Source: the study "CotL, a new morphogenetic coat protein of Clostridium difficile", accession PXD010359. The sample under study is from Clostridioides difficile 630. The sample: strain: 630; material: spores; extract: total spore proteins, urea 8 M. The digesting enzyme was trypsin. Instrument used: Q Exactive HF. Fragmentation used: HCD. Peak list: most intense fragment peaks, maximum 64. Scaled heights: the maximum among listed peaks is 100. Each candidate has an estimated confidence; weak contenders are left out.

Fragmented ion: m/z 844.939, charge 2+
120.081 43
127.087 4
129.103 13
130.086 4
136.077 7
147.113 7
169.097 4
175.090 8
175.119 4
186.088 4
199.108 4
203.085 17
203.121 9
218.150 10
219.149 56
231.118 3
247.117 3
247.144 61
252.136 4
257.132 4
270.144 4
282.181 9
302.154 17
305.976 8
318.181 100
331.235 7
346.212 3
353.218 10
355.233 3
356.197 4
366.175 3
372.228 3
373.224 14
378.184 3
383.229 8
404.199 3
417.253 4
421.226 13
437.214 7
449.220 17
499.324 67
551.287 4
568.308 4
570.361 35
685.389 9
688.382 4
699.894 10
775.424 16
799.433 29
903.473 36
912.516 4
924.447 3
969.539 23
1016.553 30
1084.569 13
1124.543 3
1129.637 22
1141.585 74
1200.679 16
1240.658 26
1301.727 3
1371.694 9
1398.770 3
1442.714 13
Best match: FVAMVGDGINDAPALAK
Est. probability: 0.99
Other candidates: none
Modified residues: none
Molecular formula: C75H121N19O23S
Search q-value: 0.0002
Observed mass: 1687.863 Da
Residues the ladder does not order: F1-V2, P13-A14
Identified fragments: y1+ at 147.113, y2+ at 218.150, y3+ at 331.235, y5+ at 499.324, y6+ at 570.361, y7+ at 685.389, y8+ at 799.433, y9+ at 912.516, y10+ at 969.539, y11+ at 1084.569, y12+ at 1141.585, y13+ at 1240.658, y14+ at 1371.694, b2+ at 247.144, b3+ at 318.181, b4+ at 449.220, y1-H2O+ at 129.103, y1-NH3+ at 130.086, a2+ at 219.149, a4+ at 421.226, AP internal at 169.097, AM-CO internal at 175.090, AM internal at 203.085, MV-CO internal at 203.121, MV internal at 231.118, PAL internal at 282.181, VAM internal at 302.154, APAL internal at 353.218, Imm-F at 120.081